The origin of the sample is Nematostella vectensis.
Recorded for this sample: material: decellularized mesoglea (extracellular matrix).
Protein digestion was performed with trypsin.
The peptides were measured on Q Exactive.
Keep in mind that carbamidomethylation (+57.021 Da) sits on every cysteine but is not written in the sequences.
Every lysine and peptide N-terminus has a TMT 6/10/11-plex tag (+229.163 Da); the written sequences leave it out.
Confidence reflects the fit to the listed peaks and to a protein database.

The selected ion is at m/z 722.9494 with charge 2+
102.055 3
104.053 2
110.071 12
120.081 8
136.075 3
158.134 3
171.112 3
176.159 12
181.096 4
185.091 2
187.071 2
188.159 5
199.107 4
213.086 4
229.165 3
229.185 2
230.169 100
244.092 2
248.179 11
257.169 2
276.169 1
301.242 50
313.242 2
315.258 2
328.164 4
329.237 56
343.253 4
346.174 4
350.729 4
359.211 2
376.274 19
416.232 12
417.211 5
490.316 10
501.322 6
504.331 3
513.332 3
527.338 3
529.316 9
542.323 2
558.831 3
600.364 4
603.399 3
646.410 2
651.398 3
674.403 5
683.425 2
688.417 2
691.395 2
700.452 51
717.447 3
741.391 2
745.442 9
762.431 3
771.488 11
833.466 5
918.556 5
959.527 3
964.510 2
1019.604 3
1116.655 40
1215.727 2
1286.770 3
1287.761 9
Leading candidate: VPTFAPLNK (confidence 0.99)
PTMs: only the fixed ones | Chemical formula: C63[13C]8H115N13[15N]2O16 | Mass error: -0.9 ppm | Backbone bonds with an ion: 8 of 8 | Protein: DZF domain-containing protein (NEMVEDRAFT_v1g11096, A7S2H5) | Species: Nematostella vectensis | Precursor neutral mass: 1443.884 Da
What each peak is: imm F (120.081), int. PT-CO (171.112), int. PT-H2O (181.096), int. PT (199.107), tag ion (230.169), a1 (301.242), int. PTF-H2O (328.164), b1 (329.237), int. PTF (346.174), y4++ (350.729), y1 (376.274), int. PTFA (417.211), y2 (490.316), b3 (527.338), y8++ (558.831), y3 (603.399), a4 (646.410), b4 (674.403), y4-NH3 (683.425), y4 (700.452), a5 (717.447), b5 (745.442), y5 (771.488), y6 (918.556), y7 (1019.604), y8 (1116.655)